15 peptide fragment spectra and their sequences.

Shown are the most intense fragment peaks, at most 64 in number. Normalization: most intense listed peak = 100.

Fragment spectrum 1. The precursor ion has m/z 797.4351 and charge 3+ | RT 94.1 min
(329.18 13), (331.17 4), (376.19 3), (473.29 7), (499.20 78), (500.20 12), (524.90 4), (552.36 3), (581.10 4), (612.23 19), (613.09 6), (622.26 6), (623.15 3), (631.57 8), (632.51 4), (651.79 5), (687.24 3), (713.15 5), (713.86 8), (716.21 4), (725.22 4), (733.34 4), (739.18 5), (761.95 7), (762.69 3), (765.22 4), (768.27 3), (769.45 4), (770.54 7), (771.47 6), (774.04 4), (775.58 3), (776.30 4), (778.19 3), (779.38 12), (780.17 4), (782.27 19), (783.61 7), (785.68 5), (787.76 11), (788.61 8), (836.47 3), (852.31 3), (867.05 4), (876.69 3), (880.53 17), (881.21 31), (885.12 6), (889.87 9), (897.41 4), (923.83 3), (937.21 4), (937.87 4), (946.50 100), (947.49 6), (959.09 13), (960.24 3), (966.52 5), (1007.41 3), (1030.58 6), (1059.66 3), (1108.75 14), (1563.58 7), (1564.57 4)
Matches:
- [TMT6plex]-VPPVPEAELTDQSWLPAGVR 90%
Calculated mass: 2389.2845 Da; Share of listed intensity explained: 52%; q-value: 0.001; Organism: Mus musculus; Residues whose order the peaks leave open: P2-V4, E6-W14, P16-A17, G18-V19
Ion assignments: b1 329.18; y3 331.17; y5 499.20; y5 isotope 500.20; y6 612.23; y6 isotope 613.09; b4 622.26; b13-H2O++ 787.76; y15++ 836.47; b14-H2O++ 881.21; b14++ 889.87; b15++ 946.50; b19++ 1108.75

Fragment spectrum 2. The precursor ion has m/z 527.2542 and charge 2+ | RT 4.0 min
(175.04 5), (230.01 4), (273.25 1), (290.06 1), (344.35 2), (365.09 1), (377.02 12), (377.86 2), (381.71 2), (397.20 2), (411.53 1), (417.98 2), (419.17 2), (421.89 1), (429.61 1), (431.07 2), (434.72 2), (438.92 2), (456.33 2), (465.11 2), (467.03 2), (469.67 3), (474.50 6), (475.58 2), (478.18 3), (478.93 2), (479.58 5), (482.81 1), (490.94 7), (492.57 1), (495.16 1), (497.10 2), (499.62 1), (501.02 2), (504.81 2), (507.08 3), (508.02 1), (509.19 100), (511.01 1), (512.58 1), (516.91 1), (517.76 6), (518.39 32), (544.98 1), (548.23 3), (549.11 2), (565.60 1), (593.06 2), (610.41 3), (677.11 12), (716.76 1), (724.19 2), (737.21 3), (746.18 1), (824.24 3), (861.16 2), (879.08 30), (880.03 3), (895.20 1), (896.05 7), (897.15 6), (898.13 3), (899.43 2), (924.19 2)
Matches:
- [TMT6plex]-SSGSESDR 98%
Calculated mass: 1052.4937 Da; Share of listed intensity explained: 31%; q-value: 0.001; Organism: Mus musculus; Residues whose order the peaks leave open: S2-S4, S6-D7
Ion assignments: y1 175.04; y3 377.02; y3 isotope 377.86; p-H2O++ 518.39; b4 548.23; b5 677.11; y7 737.21; b7 879.08; b7 isotope 880.03

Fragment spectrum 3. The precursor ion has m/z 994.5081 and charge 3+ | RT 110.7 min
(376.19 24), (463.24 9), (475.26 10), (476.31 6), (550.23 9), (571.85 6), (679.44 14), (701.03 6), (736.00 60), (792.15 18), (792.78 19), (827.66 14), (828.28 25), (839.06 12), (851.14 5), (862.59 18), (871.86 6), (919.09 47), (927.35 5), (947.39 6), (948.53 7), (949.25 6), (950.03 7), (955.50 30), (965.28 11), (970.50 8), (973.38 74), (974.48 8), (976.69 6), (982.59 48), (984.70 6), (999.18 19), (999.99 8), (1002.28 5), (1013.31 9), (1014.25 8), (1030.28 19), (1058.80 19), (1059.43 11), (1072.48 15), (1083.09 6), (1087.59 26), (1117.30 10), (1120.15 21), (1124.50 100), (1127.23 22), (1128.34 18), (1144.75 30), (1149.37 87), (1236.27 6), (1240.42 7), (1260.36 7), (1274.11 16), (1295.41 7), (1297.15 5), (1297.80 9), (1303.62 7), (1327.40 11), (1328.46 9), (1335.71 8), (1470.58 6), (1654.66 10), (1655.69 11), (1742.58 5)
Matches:
- [TMT6plex]-DAWVQAIESQILASLQC[Carbamidomethyl]C[Carbamidomethyl]ESSK[TMT6plex] 99%
Calculated mass: 2980.5040 Da; Share of listed intensity explained: 48%; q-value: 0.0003; Organism: Mus musculus; Residues whose order the peaks leave open: D1-V4, Q5-I7, E8-I11, C18-E19
Ion assignments: y1 376.19; y2 463.24; y3 550.23; y4 or b10++ 679.44; b4 701.03; b11++ 736.00; b12++ 792.78; b13++ 828.28; y5 839.06; b15-H2O++ 919.09; b16-H2O++ 982.59; y15++ 984.70; y6 999.18; y6 isotope 999.99; b7 1013.31; b17++ 1072.48; b8-H2O 1124.50; y7 1127.23; y7 isotope 1128.34; y8 1240.42; b21++ 1303.62; y9 1327.40; y9 isotope 1328.46; b11 1470.58; b13 1654.66; b13 isotope 1655.69

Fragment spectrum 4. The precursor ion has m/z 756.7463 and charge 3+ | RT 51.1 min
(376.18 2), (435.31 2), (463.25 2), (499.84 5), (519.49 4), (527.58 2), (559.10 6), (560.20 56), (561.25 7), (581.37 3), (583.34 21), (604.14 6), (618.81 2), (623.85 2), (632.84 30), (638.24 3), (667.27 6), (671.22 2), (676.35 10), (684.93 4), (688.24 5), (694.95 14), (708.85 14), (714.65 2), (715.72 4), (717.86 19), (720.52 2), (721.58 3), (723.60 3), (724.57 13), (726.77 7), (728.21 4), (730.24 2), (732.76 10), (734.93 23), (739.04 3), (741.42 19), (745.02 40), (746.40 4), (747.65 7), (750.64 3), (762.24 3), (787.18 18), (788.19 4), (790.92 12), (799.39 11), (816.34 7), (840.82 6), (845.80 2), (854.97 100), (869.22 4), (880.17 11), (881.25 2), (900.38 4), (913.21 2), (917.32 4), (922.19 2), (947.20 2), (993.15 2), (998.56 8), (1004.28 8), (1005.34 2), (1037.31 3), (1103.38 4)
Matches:
- [TMT6plex]-VDDLDIHQVSTAGQPSK[TMT6plex] 99%
Calculated mass: 2267.2163 Da; Share of listed intensity explained: 63%; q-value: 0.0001; Organism: Mus musculus; Residues whose order the peaks leave open: V1-D3, L4-D5, P15-S16
Ion assignments: y1 376.18; b3 559.10; y3 560.20; y3 isotope 561.25; b8++ 583.34; b9++ 632.84; b10++ 676.35; y11++ 684.93; y4 688.24; b11-H2O++ 717.86; b11++ 726.77; y5-NH3 728.21; y12-NH3++ or y12-H2O++ 732.76; y12++ 741.42; b12++ 762.24; b5 787.18; b5 isotope 788.19; b13++ 790.92; y13++ or y6-NH3 799.39; y6 816.34; b14++ 854.97; y7 917.32; y8 1004.28; y8 isotope 1005.34; b7 1037.31; y9 1103.38

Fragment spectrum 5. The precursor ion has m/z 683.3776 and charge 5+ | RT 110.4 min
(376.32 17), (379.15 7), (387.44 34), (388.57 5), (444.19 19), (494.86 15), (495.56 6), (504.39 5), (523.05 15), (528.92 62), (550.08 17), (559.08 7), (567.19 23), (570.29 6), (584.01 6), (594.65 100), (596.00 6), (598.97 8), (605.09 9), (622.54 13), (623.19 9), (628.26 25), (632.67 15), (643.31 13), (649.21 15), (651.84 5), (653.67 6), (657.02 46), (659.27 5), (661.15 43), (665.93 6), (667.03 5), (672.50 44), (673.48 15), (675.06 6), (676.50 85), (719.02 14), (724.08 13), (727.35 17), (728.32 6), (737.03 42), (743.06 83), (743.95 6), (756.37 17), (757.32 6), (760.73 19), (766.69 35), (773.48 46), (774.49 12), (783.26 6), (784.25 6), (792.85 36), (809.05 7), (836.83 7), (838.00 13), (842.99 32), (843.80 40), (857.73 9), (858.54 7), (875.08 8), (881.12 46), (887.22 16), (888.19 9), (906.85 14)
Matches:
- [TMT6plex]-NIADLMTQAGVEELDPENK[TMT6plex]IPTAQK[TMT6plex] 99%
Calculated mass: 3411.8528 Da; Share of listed intensity explained: 36%; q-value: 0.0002; Organism: Mus musculus; Residues whose order the peaks leave open: N1-D4, T7-Q8, V11-E12, E13-N18, K19-I20, T22-A23
Ion assignments: y1 376.32; y5++ 387.44; y2 504.39; y7++ 622.54; b4 643.31; y4 676.50; y15+++ 724.08; b12++ 737.03; y16+++ 743.06; b5 756.37; b5 isotope 757.32; y17+++ 766.69; y5 773.48; y5 isotope 774.49; y19+++ 842.99; y12++ or b15-H2O++ 906.85

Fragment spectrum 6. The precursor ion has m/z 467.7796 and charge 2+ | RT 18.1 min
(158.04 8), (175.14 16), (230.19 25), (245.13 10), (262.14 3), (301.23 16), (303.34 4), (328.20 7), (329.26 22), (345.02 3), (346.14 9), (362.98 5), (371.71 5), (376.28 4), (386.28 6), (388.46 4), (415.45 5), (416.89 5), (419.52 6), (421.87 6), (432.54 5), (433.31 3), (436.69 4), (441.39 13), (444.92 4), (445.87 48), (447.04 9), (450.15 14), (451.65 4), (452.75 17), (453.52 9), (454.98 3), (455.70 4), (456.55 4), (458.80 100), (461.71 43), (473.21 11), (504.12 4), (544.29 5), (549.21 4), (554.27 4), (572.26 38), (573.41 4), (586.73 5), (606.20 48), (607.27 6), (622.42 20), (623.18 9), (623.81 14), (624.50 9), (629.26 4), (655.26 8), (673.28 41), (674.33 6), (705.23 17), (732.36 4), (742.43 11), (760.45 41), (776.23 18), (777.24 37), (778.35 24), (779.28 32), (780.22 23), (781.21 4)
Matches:
- [TMT6plex]-VGSVTSR 99%
Calculated mass: 933.5446 Da; Share of listed intensity explained: 47%; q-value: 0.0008; Organism: Mus musculus; Residues whose order the peaks leave open: none
Ion assignments: y1-NH3 158.04; y1 175.14; y2-NH3 245.13; y2 262.14; a1 301.23; b1 329.26; y3-H2O 345.02; y3-NH3 346.14; y3 362.98; b2 386.28; p-H2O++ 458.80; b3 473.21; a4 544.29; y5 549.21; b4-H2O 554.27; b4 572.26; b4 isotope 573.41; y6 606.20; y6 isotope 607.27; b5-H2O 655.26; b5 673.28; b5 isotope 674.33; b6-H2O 742.43; b6 760.45

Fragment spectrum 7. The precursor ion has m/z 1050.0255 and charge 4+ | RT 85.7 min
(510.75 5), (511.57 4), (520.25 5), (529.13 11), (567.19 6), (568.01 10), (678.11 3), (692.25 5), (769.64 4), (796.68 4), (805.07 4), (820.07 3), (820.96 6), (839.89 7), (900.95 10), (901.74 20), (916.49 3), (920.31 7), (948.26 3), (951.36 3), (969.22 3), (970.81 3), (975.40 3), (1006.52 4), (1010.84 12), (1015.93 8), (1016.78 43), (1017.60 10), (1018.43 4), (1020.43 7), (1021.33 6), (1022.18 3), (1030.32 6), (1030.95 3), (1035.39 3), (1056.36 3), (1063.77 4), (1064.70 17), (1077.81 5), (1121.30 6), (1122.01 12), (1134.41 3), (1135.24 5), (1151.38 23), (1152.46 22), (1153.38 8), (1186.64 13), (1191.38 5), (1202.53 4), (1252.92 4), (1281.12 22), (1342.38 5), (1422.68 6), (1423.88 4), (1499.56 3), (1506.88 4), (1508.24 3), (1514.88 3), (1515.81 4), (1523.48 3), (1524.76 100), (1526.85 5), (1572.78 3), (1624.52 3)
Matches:
- [TMT6plex]-VTVYQMSLPSDSTGMEDPTQPHIVGIQSPDQQAALAR 90%
Calculated mass: 4196.0721 Da; Share of listed intensity explained: 16%; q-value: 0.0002; Organism: Mus musculus; Residues whose order the peaks leave open: V1-V3, Q5-L8, P9-E16, D17-Q20, P21-Q27, P29-R37
Ion assignments: b3 529.13; b4 692.25; y17++ 900.95; y9 969.22; y19++ or y29+++ 1015.93; b7-H2O 1020.43; y10 1056.36; y21++ 1122.01; b8-NH3 1134.41; b8 1151.38; y29++ 1523.48

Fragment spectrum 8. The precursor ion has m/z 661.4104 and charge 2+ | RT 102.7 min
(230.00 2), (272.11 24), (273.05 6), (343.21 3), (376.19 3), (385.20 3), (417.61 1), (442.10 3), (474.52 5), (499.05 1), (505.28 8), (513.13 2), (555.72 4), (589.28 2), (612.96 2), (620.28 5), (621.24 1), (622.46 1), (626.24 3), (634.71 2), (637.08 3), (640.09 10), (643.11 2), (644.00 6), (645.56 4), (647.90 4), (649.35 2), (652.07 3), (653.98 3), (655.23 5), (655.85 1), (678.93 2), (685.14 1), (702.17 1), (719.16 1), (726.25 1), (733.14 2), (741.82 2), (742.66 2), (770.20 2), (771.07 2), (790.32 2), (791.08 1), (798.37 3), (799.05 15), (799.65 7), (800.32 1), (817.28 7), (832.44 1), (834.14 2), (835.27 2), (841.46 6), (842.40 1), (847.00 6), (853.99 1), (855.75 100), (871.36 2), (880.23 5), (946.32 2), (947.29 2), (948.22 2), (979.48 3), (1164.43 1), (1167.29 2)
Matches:
- [TMT6plex]-LVFIDEK[TMT6plex] 85%
Calculated mass: 1320.8059 Da; Share of listed intensity explained: 10%; Residues whose order the peaks leave open: V2-I4
Ion assignments: b1 343.21; y1 376.19; y2 505.28; y3 620.28; y3 isotope 621.24; b5 817.28; b6 946.32; y6 979.48

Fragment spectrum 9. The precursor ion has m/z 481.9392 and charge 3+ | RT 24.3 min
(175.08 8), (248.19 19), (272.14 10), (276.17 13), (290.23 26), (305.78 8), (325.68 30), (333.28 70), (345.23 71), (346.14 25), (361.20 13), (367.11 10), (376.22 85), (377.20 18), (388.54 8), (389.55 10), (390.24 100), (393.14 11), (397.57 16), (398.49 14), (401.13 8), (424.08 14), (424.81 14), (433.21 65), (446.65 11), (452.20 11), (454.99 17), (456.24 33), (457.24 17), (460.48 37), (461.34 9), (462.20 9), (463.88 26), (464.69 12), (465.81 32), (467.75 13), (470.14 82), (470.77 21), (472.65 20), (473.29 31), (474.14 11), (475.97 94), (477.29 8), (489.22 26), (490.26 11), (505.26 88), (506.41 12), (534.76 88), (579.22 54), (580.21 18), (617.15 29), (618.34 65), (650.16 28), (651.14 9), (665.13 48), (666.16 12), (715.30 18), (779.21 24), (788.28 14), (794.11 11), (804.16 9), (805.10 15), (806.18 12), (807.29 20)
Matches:
- [TMT6plex]-HLVAEC[Carbamidomethyl]EK[TMT6plex] 99%
Calculated mass: 1442.7957 Da; Share of listed intensity explained: 56%; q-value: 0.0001; Organism: Mus musculus; Residues whose order the peaks leave open: L2-V3
Ion assignments: b3++ 290.23; b4++ 325.68; y3++ 333.28; b1 367.11; y1 376.22; y1 isotope 377.20; b5++ 390.24; y4++ 397.57; y5++ 433.21; a2 452.20; b6++ 470.14; p-H2O+++ 475.97; y2 505.26; y2 isotope 506.41; b7++ 534.76; b3 579.22; b3 isotope 580.21; b4 650.16; b4 isotope 651.14; y3 665.13; y3 isotope 666.16; b5 779.21; y4 794.11

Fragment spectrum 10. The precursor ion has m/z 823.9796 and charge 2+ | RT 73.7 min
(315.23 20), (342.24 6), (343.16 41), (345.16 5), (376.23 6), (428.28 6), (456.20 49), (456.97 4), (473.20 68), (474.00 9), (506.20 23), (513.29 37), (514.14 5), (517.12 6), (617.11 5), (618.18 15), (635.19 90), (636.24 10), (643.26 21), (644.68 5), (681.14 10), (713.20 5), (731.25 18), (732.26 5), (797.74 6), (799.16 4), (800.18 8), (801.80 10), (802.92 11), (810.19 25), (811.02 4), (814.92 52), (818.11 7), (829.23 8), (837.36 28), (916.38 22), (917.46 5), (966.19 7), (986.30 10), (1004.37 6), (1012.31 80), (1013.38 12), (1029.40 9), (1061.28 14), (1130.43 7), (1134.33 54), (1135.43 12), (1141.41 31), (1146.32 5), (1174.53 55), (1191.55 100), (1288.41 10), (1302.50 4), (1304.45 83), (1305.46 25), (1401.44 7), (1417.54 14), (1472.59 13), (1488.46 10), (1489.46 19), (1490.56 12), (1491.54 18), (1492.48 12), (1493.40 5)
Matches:
- [TMT6plex]-DTATLSWGLPK[TMT6plex] 99%
Calculated mass: 1645.9445 Da; Share of listed intensity explained: 32%; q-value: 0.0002; Organism: Mus musculus; Residues whose order the peaks leave open: T2-A3
Ion assignments: b1 345.16; y1 376.23; y2-NH3 456.20; y2 473.20; y7-H2O++ 506.20; b3 517.12; b4 618.18; y4 643.26; b5-H2O 713.20; b5 731.25; b5 isotope 732.26; p-H2O++ 814.92; y5 829.23; y6 916.38; y6 isotope 917.46; b7-H2O 986.30; b7 1004.37; y7 1029.40; b8 1061.28; y8 1130.43; b9 1174.53; y10 1302.50

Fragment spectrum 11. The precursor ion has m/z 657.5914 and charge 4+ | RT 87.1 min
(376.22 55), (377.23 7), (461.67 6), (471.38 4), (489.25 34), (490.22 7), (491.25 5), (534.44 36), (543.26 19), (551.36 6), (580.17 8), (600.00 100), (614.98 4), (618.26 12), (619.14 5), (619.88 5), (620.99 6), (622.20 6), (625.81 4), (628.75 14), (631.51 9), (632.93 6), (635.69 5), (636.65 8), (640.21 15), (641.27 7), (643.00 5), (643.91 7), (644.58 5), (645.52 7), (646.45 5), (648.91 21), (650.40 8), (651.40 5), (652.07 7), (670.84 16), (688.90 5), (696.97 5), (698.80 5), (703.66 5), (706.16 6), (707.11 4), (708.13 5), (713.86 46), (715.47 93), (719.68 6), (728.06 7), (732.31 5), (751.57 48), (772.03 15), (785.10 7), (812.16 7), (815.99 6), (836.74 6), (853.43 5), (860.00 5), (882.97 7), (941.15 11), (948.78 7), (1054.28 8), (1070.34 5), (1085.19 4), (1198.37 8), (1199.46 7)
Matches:
- [TMT6plex]-C[Carbamidomethyl]QVAFSYLPQNDDELELK[TMT6plex] 90%
Calculated mass: 2626.3354 Da; Share of listed intensity explained: 44%; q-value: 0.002; Organism: Mus musculus; Residues whose order the peaks leave open: C1-S6, P9-L15
Ion assignments: y1 376.22; y1 isotope 377.23; y2 489.25; b7++ 543.26; b8++ or b3-NH3 600.00; y3 618.26; y3 isotope 619.14; y10++ 715.47; y11++ 772.03; y12++ 853.43; b8 1198.37; b8 isotope 1199.46

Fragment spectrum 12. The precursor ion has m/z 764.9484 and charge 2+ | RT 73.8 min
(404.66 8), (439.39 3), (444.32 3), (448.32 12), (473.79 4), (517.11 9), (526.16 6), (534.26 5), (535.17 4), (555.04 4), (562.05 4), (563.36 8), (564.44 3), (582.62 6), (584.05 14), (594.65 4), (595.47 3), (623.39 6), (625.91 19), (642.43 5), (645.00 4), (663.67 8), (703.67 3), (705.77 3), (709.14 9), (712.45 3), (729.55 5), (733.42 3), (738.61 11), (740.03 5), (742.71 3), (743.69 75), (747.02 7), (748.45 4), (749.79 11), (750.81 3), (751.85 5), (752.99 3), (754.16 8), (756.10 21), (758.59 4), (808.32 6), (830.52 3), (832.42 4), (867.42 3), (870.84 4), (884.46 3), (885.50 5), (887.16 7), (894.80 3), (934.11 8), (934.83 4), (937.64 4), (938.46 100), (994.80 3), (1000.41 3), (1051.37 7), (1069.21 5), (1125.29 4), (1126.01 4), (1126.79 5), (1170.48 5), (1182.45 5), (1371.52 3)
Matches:
- [TMT6plex]-ETANLELLLQR 90%
Calculated mass: 1527.8823 Da; Share of listed intensity explained: 7%; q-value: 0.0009; Organism: Mus musculus; Residues whose order the peaks leave open: E1-N4, L8-R11
Ion assignments: y5 642.43; p-H2O++ 756.10; b5 758.59; y7 884.46; b7 1000.41

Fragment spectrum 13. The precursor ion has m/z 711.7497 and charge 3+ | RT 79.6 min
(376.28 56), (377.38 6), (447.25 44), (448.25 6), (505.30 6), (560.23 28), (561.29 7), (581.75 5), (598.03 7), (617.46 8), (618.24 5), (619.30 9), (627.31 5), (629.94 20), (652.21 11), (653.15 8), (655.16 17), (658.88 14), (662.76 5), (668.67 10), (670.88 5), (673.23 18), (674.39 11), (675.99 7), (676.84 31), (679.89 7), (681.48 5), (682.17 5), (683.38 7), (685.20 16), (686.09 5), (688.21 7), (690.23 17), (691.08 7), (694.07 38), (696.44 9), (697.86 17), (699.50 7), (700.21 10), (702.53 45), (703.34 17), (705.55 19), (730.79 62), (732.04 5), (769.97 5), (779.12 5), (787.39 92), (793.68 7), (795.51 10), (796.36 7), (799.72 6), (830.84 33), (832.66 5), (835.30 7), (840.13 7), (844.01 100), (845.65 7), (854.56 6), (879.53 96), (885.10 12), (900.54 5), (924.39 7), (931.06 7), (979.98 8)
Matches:
- [TMT6plex]-VTQLM[Oxidation]SQEANLLLAK[TMT6plex] 99%
Calculated mass: 2132.2281 Da; Share of listed intensity explained: 50%; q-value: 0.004; Organism: Mus musculus; Residues whose order the peaks leave open: V1-M5, S6-A9, N10-L11
Ion assignments: y1 376.28; y1 isotope 377.38; y2 447.25; y2 isotope 448.25; y3 560.23; y3 isotope 561.29; b9++ 617.46; y10++ 658.88; y4 673.23; b11++ 730.79; b12++ 787.39; b13++ 844.01; b14++ 879.53; y6 900.54

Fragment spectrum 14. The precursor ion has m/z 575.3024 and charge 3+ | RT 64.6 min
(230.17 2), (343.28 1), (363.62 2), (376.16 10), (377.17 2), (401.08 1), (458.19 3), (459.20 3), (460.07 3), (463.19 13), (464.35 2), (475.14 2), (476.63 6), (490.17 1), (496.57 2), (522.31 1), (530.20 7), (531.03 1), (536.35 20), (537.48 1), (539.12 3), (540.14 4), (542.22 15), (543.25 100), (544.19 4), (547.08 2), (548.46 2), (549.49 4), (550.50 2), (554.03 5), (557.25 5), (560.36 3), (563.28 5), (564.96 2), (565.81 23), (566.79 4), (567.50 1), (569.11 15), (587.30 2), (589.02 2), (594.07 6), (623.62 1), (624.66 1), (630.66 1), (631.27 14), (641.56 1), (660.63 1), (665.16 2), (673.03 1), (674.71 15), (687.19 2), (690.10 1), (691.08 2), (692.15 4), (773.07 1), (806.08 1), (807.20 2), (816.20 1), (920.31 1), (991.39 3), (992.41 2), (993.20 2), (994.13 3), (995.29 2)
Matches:
- [TMT6plex]-LQDTENEAMSK[TMT6plex] 90%
Calculated mass: 1722.8864 Da; Share of listed intensity explained: 26%; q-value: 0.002; Organism: Mus musculus; Residues whose order the peaks leave open: L1-E7
Ion assignments: y1 376.16; y1 isotope 377.17; y2 463.19; y2 isotope 464.35; b7++ 530.20; b8++ 565.81; y3 594.07; b9++ 631.27; y4 665.16; b10++ 674.71

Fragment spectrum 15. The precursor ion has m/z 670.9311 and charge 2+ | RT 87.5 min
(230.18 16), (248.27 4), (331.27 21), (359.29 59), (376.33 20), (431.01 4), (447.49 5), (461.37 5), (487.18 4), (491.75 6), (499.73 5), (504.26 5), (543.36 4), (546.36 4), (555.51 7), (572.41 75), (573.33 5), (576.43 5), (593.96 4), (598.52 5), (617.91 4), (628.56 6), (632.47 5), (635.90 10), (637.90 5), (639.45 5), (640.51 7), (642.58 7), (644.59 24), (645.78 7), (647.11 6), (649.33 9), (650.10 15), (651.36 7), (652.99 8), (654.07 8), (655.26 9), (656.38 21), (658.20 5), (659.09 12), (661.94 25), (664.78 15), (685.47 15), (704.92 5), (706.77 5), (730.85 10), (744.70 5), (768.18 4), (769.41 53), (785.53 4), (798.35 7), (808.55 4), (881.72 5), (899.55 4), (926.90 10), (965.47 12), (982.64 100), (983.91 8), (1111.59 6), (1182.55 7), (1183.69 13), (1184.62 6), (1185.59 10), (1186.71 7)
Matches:
- [TMT6plex]-EPSLLPVK[TMT6plex] 99%
Calculated mass: 1339.8481 Da; Share of listed intensity explained: 53%; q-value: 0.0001; Organism: Mus musculus; Residues whose order the peaks leave open: P2-S3, P6-V7
Ion assignments: a1 331.27; b1 359.29; y1 376.33; b3 543.36; y3 572.41; y3 isotope 573.33; b4 656.38; p-H2O++ 661.94; y4 685.47; b5 769.41; b7 965.47; y7 982.64

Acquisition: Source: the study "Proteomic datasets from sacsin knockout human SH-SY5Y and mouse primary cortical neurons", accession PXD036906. The sample was sourced from Mus musculus. Protein digestion was performed with trypsin. Fragmentation used: CID. Fragment m/z values are accurate only to about 0.5.